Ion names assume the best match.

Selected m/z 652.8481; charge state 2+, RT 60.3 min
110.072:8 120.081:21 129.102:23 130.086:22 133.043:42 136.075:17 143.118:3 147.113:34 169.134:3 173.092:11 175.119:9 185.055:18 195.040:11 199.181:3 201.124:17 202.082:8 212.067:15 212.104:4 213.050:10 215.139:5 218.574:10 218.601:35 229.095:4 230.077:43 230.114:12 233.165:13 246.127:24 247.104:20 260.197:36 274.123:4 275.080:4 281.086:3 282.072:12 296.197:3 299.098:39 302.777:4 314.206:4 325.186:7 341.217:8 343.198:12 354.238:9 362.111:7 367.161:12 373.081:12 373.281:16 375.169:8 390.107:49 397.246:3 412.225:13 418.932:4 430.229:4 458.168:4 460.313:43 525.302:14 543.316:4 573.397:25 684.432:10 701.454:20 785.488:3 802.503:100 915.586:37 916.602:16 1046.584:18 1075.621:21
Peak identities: y1-H2O (129.102); y1-NH3 (130.086); imm(C(cam)) (133.043); y1 (147.113); internal LS (201.124); a2 (202.082); b2-H2O (212.067); internal TQ-H2O (212.104); b2-NH3 (213.050); internal LT (215.139); b2 (230.077); internal TQ (230.114); internal C[Carbamidomethyl]L-CO (246.127); y2 (260.197); internal C[Carbamidomethyl]L (274.123); internal NC[Carbamidomethyl] (275.080); internal LSI-H2O (296.197); internal LSI (314.206); internal LTQ-H2O (325.186); internal LTQ (343.198); a3 (362.111); b3-NH3 (373.081); y3 (373.281); internal C[Carbamidomethyl]LT (375.169); b3 (390.107); internal TQLS (430.229); y4 (460.313); y5 (573.397); y6-NH3 (684.432); y6 (701.454); y7 (802.503); y8 (915.586); y9 (1075.621)
Plausible peptides:
  DNC[Carbamidomethyl]LTQLSILK	firm
Calculated monoisotopic mass: 1303.6806 Da | Error: +0.8 ppm | Explained intensity: 66% | Cleavages seen: 9 of 10 | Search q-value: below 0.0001 | Source protein: L-gulonate 3-dehydrogenase (Had1, Q9VXI1) | Protein positions: 300-310 | Species: Drosophila melanogaster

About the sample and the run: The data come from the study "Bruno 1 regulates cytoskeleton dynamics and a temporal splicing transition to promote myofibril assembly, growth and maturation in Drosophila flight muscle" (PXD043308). Sample species: Drosophila melanogaster. Experimental condition: material: flight muscle. The digesting enzyme was trypsin. The instrument in this experiment was Q Exactive HF; ions were fragmented by HCD.